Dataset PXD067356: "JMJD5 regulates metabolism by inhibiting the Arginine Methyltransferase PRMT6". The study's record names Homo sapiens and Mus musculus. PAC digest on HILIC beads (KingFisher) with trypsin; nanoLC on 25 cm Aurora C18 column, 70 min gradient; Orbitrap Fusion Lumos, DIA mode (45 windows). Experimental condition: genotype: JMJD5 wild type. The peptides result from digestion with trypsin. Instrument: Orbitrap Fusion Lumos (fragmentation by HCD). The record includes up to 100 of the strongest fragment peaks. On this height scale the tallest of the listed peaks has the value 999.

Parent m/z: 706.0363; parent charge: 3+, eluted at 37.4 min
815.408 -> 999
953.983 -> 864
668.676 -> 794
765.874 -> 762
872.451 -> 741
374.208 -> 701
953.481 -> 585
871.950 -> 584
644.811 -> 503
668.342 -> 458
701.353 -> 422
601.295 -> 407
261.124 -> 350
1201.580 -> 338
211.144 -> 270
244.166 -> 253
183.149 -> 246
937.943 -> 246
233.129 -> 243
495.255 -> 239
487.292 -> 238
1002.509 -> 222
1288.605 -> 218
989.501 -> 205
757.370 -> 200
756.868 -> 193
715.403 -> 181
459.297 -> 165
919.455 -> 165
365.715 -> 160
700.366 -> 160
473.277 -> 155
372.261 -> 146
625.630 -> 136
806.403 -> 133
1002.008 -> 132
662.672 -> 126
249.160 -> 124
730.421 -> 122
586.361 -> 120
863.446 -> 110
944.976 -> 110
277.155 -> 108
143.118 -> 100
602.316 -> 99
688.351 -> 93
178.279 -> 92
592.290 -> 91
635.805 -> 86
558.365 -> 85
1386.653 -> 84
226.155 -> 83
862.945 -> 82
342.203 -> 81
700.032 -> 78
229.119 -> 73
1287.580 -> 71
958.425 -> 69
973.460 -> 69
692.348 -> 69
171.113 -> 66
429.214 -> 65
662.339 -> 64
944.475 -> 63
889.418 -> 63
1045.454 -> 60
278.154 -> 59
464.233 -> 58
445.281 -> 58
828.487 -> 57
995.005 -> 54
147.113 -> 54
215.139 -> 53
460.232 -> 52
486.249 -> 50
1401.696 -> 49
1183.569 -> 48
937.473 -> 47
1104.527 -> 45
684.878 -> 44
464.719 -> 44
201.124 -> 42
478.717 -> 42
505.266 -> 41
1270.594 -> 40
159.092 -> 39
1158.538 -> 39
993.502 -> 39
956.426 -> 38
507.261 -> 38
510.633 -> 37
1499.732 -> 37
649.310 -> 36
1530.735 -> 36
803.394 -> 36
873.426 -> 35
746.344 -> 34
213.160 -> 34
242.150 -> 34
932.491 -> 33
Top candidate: LPYLVELSPDGSDSRDKPK
How sure: firm
Calculated mass: 2115.0848 Da; Error: +1.1 ppm; Matched intensity: 85%; Bond coverage: 15 of 18; Stretches of unproven order: G11-D13, S14-R15
Fragment annotation:
| m/z | ion |
|---|---|
| 147.113 | y1 |
| 183.149 | a2 |
| 201.124 | LS internal |
| 211.144 | b2 |
| 213.160 | LV internal |
| 226.155 | y2-H2O |
| 229.119 | VE internal |
| 233.129 | PY-CO internal |
| 244.166 | y2 |
| 249.160 | YL-CO internal |
| 261.124 | PY internal |
| 277.155 | YL internal |
| 342.203 | LVE internal |
| 365.715 | y6 2+ |
| 372.261 | y3 |
| 374.208 | b3 |
| 459.297 | a4 |
| 473.277 | PYLV internal |
| 486.249 | y9-H2O 2+ |
| 487.292 | b4 |
| 495.255 | y9 2+ |
| 505.266 | YLVE internal |
| 558.365 | a5 |
| 586.361 | b5 |
| 592.290 | y11-H2O 2+ |
| 601.295 | y11 2+ |
| 602.316 | PYLVE internal |
| 635.805 | y12-H2O 2+ |
| 644.811 | y12 2+ |
| 668.342 | y18 3+ |
| 668.676 | y18 3+ iso1 |
| 692.348 | y13-H2O 2+ |
| 700.032 | prec-H2O 3+ |
| 700.366 | prec-NH3 3+ |
| 701.353 | y13 2+ |
| 715.403 | b6 |
| 730.421 | y6 |
| 756.868 | y14-H2O 2+ |
| 757.370 | y14-H2O 2+ iso1 |
| 765.874 | y14 2+ |
| 806.403 | b15-H2O 2+ |
| 815.408 | b15 2+ |
| 828.487 | b7 |
| 862.945 | y16-H2O 2+ |
| 863.446 | y16-H2O 2+ iso1 |
| 871.950 | y16 2+ |
| 872.451 | y16 2+ iso1 |
| 944.475 | y17-H2O 2+ |
| 944.976 | y17-NH3 2+ |
| 953.481 | y17 2+ |
| 953.983 | y17 2+ iso1 |
| 989.501 | y9 |
| 993.502 | y18-NH3 2+ |
| 1002.008 | y18 2+ |
| 1002.509 | y18 2+ iso1 |
| 1104.527 | y10 |
| 1183.569 | y11-H2O |
| 1201.580 | y11 |
| 1270.594 | y12-H2O |
| 1288.605 | y12 |
| 1401.696 | y13 |
| 1530.735 | y14 |